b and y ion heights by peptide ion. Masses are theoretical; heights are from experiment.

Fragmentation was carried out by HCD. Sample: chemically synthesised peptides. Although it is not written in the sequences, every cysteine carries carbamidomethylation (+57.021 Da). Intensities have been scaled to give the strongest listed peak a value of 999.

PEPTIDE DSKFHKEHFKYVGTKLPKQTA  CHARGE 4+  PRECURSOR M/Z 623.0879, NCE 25
191.103 270 y2
203.066 19 b2
272.658 90 y5++
319.161 93 y3
329.200 111 y6++
331.161 39 b3
372.195 50 b6++
393.248 48 y7++
436.717 49 b7++
447.256 32 y4
478.230 36 b4
494.289 33 y13+++
505.246 74 b8++
516.265 37 b12+++
539.975 78 y14+++
544.309 834 y5
578.780 91 b9++
582.989 45 y15+++
603.348 43 y11++
611.653 458 b15+++
615.289 83 b5
625.688 68 y16+++
642.828 82 b10++
649.348 999 b16+++
657.393 230 y6
667.396 67 y12++
671.374 159 y17+++
720.397 269 y18+++
724.397 188 b18+++
740.930 83 y13++
743.383 53 b6
763.095 54 y19+++
767.083 320 b19+++
773.894 77 b12++
800.766 61 b20+++
802.404 69 b13++
809.459 71 y14++
852.928 151 b14++
916.976 119 b15++
973.518 54 b16++

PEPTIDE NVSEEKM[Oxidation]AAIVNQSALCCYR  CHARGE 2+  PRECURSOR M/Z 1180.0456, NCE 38
175.119 233 y1
214.119 916 b2
301.151 234 b3
338.182 91 y2
498.213 304 y3
559.236 114 b5
658.244 386 y4
771.328 296 y5
842.365 305 y6
929.397 563 y7
1057.455 380 y8
1171.498 879 y9
1270.567 999 y10
1383.651 594 y11
1454.688 523 y12
1525.725 470 y13

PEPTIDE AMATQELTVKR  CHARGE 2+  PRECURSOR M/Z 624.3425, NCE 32
175.119 381 y1
203.085 995 b2
274.122 315 b3
303.214 160 y2
373.232 24 y6++
375.170 137 b4
402.282 139 y3
437.261 104 y7++
487.785 499 y8++
503.228 30 b5
503.330 449 y4
523.304 562 y9++
588.824 205 y10++
616.414 575 y5
632.271 40 b6
745.457 897 y6
873.515 823 y7
974.563 754 y8
1045.600 999 y9
1176.641 19 y10